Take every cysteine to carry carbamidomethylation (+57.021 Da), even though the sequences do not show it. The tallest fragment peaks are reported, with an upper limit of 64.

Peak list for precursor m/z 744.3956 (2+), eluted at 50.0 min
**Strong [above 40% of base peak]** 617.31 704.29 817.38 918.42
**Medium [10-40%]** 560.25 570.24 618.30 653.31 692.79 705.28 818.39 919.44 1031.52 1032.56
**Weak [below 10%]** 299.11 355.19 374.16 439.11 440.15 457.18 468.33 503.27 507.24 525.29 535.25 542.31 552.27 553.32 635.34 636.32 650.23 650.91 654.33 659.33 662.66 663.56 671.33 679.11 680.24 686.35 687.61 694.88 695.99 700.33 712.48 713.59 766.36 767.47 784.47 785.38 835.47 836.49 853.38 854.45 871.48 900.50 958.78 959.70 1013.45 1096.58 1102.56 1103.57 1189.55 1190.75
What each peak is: y3 374.16, y4 503.27, y5 560.25, y6 617.31, y7 704.29, y8 817.38, y9 918.42, y10 1031.52, y11 1102.56, y12 1189.55, y13++ 659.33, b3 299.11, b5 457.18, b6 570.24, b7 671.33, b8 784.47, b9 871.48, y7-H2O 686.35, y10-H2O 1013.45, b5-H2O 439.11, b5-NH3 440.15, b6-H2O 552.27, b7-H2O 653.31, b8-H2O 766.36, b9-H2O 853.38, b12-H2O 1096.58, y6 M+1 618.30, y7 M+1 705.28, b8 M+1 785.38, y8 M+1 818.39, y9 M+1 919.44, y10 M+1 1032.56, y11 M+1 1103.57, y12 M+1 1190.75
Top hit: LGQSAITLSGGEAQR
Estimated probability: 0.99
Modifications: none; Monoisotopic mass: 1486.7740 Da; Precursor mass error: +1.8 ppm; Matched intensity: 80%; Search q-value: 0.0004; Source protein: UvrABC system protein A (uvrA, Q601B4); Taxon: Mesomycoplasma hyopneumoniae; Residues the ladder does not order: L1-G2, A13-R15

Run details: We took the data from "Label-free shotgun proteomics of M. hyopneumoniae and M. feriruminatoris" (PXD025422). The study covers Mesomycoplasma hyopneumoniae 232 and Mycoplasma feriruminatoris. Recorded for this sample: strain: 232; material: cells; medium: Hayflick medium without glucose with 0.5% sodium pyruvate; time: 48 h growth. Proteins were digested with trypsin. For these measurements the instrument was LTQ Orbitrap Velos and fragmentation was done by CID. Fragment tolerance: 0.5 m/z.